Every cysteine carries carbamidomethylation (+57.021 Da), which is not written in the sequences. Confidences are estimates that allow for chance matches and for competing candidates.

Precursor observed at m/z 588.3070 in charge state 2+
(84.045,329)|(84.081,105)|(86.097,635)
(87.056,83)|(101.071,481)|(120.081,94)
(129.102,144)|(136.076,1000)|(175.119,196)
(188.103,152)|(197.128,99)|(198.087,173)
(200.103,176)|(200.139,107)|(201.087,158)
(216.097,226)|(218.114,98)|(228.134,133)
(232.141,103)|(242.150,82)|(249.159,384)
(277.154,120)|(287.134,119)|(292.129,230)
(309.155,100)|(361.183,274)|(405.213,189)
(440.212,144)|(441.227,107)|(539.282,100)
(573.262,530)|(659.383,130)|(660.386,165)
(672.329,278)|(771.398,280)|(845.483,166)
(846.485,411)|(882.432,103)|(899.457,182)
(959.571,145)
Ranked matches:
* YLQVVPDEGR: 0.99
Mods: none
Elemental formula: C52H82N14O17
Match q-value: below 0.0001
Source protein: Cell surface protein (PTTT1_LOCUS20250, A0A8J9T4P2)
Taxon: Phaeodactylum tricornutum
Neutral mass: 1174.599 Da
Peak identities: 84.045 E-H2O immonium; 86.097 L/I immonium; 101.071 Q immonium; 136.076 Y immonium; 175.119 y1; 197.128 internal VP; 200.139 internal QV-CO; 228.134 internal QV; 232.141 y2; 242.150 internal LQ; 249.159 a2; 277.154 b2; 287.134 y5^2+; 361.183 y3; 405.213 b3; 441.227 y8-H2O^2+; 573.262 y5; 672.329 y6; 771.398 y7; 882.432 y8-NH3; 899.457 y8

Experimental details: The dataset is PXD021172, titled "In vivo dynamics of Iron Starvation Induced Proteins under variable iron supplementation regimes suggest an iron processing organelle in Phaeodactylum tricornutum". This one is from Phaeodactylum tricornutum. Conditions of this sample: material: cells. Cleaved with trypsin. Source instrument: Q Exactive Plus.